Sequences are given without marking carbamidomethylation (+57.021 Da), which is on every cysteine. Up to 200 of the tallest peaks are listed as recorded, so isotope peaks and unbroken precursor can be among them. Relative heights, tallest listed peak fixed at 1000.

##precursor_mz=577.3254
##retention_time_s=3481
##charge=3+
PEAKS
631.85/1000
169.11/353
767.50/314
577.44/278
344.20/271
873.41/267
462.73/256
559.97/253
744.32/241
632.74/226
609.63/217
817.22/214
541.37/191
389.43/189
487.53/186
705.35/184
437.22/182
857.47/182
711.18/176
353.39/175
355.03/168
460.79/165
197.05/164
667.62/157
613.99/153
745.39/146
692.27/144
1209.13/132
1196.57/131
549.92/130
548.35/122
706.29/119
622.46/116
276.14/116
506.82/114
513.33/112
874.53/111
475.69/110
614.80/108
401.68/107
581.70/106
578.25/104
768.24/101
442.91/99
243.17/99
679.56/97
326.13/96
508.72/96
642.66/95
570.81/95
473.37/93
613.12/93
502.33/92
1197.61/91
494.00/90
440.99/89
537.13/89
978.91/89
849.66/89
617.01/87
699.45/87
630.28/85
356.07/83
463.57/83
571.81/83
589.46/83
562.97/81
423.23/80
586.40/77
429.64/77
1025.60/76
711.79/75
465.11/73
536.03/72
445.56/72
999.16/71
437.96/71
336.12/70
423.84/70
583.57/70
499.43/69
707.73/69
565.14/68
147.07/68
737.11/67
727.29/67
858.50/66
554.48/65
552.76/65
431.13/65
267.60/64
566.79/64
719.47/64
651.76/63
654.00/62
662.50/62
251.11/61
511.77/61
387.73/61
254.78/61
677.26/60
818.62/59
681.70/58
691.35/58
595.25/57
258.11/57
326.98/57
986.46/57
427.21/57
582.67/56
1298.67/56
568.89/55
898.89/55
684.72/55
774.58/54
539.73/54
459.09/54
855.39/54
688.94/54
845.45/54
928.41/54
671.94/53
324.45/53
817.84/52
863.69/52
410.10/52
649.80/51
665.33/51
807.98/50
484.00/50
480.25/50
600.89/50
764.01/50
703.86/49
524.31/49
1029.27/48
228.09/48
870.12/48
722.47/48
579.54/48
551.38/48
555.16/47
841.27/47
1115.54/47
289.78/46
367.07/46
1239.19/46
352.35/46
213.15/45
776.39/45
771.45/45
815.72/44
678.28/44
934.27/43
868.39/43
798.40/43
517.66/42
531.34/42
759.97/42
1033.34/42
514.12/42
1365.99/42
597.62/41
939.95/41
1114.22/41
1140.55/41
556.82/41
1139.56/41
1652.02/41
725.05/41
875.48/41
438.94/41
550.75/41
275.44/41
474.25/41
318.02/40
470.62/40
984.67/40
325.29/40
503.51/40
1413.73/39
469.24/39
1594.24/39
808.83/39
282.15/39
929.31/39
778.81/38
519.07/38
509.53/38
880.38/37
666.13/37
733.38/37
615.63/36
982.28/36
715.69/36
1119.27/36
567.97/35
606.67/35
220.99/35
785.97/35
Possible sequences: {"PVISHGGGPAINQLLEK": "firm"}
Modifications: none; Chemical formula: C77H128N22O23; Error: +1.2 ppm; Intensity explained: 27%; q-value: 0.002; Species: Filifactor alocis; Neutral mass: 1728.954 Da; Order taken from the database: N12-Q13
Ion assignments:
y1 147.07
y2 276.14
y4 502.33
y6 744.32
y7 857.47
y8 928.41
y9 1025.60
y9^2 513.33
y11 1139.56
y11^2 570.81
y12 1196.57
y13^2 667.62
y14^2 711.18
y15^2 767.50
y16^2 817.22
b2 197.05
b8 705.35
b8^2 353.39
b9^2 401.68
b10 873.41
b10^2 437.22
b11 986.46
b11^2 494.00
y2-18 258.11
b8-18^2 344.20
a2 169.11
a3 282.15
y5 or b7-18 630.28
y4 isotope 503.51
y6 isotope 745.39
y7 isotope 858.50
b10 isotope 874.53
y8 isotope 929.31
y12 isotope 1197.61

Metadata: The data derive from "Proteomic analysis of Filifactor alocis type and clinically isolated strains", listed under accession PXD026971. The sample was taken from Filifactor alocis. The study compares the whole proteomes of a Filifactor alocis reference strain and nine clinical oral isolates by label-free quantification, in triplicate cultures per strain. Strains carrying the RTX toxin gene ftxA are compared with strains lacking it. The sample: material: cells; medium: fastidious anaerobe agar; time: 3 days; extract: tryptic digest (PreOmics iST). Proteins were proteolysed with trypsin. Mass spectrometer Orbitrap Fusion, fragmentation HCD. MS2 resolution: low (0.5 m/z tolerance).